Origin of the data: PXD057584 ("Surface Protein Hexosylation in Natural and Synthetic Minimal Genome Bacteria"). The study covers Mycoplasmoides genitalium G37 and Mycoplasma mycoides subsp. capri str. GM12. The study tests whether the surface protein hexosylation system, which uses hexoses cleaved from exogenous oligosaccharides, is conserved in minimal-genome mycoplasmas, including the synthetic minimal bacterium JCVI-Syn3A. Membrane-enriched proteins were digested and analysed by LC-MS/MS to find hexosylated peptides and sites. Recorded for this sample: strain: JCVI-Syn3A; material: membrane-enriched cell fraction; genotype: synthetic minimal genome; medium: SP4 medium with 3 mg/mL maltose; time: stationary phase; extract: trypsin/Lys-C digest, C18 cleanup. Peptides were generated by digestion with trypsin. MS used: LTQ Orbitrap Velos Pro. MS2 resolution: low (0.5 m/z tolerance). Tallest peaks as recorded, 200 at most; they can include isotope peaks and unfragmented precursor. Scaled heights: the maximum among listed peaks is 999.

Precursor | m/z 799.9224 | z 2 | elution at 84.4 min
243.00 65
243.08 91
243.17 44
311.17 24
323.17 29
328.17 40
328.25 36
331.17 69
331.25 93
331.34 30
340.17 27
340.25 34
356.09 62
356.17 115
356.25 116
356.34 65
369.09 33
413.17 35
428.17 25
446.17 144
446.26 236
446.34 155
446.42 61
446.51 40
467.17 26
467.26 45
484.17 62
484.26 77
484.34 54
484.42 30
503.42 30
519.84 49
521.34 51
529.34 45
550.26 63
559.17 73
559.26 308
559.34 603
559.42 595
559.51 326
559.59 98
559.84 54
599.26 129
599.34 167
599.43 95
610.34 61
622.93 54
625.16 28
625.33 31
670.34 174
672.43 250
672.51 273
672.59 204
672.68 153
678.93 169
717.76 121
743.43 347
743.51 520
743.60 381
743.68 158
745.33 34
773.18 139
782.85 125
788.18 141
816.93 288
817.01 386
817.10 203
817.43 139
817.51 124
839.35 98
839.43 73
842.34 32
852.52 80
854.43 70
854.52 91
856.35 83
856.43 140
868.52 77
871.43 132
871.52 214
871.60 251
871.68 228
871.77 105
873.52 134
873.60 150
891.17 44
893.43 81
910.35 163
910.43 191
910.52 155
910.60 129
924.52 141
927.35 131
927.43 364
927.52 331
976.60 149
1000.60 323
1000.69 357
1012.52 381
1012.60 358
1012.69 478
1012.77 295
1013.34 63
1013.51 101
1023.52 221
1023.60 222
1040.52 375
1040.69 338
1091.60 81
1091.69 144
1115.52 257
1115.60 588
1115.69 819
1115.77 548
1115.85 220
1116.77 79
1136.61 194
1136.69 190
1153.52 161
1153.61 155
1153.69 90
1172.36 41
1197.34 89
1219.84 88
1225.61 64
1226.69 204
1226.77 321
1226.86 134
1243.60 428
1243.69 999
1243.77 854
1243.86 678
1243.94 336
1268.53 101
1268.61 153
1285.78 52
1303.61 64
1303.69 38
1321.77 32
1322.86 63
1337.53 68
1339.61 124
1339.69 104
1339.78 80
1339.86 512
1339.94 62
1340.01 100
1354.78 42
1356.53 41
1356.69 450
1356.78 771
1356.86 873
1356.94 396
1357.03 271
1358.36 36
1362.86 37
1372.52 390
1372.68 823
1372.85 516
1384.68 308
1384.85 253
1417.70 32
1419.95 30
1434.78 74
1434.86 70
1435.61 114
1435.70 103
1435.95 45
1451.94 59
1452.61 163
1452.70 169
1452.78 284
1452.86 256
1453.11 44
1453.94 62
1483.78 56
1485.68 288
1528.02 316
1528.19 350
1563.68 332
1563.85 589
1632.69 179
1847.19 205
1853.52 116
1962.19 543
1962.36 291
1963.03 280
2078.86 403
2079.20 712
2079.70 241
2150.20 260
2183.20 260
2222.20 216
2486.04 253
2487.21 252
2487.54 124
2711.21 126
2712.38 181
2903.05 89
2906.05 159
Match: (+57.02)-GQIQDEQAILDAIK 70%
Marked peaks: b2 243.08 | a3 328.17 | y3 331.25 | b3 356.25 | y4 446.26 | b4-NH3 467.26 | b4 484.26 | y5 559.34 | b5 599.34 | y6 672.51 | y12²⁺ 678.93 | y7 743.51 | b7-NH3 839.35 | y8-NH3 854.52 | b7 856.43 | y8 871.60 | b8-NH3 910.43 | b8 927.43 | y9 1000.69 | b9-NH3 1023.60 | b9 1040.52 | y10 1115.69 | b10-NH3 1136.61 | b10 1153.52 | y11-H2O 1225.61 | y11-NH3 1226.69 | y11 1243.69 | b11 1268.61 | b12-H2O 1321.77 | b12-NH3 1322.86 | b12 1339.86 | y12 1356.86 | b13-H2O 1434.78 | b13-NH3 1435.70 | b13 1452.78